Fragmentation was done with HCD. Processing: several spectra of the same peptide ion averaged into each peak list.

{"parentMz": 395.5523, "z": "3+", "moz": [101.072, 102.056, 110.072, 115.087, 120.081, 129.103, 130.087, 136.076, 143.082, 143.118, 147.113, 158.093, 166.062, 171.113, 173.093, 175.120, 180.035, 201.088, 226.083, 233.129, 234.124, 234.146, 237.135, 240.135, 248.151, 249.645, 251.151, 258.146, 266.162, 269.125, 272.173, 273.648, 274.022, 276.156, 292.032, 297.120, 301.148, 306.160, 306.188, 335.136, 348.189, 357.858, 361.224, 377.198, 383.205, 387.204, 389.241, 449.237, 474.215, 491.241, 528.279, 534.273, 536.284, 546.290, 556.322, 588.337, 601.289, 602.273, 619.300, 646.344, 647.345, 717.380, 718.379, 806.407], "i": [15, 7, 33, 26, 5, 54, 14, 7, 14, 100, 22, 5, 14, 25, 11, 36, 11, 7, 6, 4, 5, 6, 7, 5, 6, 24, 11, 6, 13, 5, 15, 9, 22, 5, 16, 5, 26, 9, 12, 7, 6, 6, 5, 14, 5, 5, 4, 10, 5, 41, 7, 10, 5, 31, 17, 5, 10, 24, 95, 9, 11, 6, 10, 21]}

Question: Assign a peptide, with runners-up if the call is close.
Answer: IHKPYPTNSK 99%

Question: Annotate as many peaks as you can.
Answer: y1 = 147.11, y2 = 234.15, y3 = 348.19, y4 = 449.24, y5 = 546.29, y5++ = 273.65, y7 = 806.41, y9++ = 536.28, y9+++ = 357.86, b2 = 251.15, y1-H2O = 129.10, y1-NH3 = 130.09, y5-H2O = 528.28, immonium H = 110.07, immonium Y = 136.08